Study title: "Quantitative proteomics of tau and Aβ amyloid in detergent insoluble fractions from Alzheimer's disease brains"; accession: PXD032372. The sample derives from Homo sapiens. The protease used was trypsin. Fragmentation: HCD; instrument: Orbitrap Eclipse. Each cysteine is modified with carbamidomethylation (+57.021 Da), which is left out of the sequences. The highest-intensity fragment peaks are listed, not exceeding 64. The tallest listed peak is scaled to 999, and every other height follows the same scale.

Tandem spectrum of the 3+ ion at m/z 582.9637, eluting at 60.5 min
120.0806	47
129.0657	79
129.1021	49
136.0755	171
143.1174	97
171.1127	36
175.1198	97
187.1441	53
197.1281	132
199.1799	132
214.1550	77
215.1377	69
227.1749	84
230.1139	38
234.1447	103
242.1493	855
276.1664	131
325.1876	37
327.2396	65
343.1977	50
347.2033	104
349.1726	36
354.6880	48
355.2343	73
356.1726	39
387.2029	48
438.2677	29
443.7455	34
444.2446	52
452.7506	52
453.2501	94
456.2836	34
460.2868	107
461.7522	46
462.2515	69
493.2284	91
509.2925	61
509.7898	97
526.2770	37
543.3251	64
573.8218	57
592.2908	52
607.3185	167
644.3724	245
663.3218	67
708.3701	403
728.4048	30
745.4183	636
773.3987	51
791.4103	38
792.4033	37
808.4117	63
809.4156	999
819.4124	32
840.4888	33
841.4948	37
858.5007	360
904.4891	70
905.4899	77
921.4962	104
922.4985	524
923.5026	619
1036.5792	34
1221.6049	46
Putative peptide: AVAFHPAGGLYAVGSN[Deamidated]SK - 0.90
Molecular formula: C79H119N21O24 | Precursor error: -2.5 ppm | Explained intensity: 23% | Cleavages seen: 10 of 17 | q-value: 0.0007 | From protein: WD repeat-containing protein 47 (WDR47, O94967) | Neutral mass: 1745.869 Da | Order not fixed by the main ion series: A1-V2, F4-H5, P6-G9, G14-S15, S17-K18
Peaks accounted for:
ion	m/z
F immonium	120.0806
y1-H2O	129.1021
Y immonium	136.0755
a2	143.1174
b2	171.1127
a3	214.1550
y2	234.1447
b3	242.1493
y3	349.1726
AFH internal	356.1726
y5	493.2284
b5	526.2770
y6	592.2908
y7	663.3218
b9	808.4117
b10	921.4962
y13	1221.6049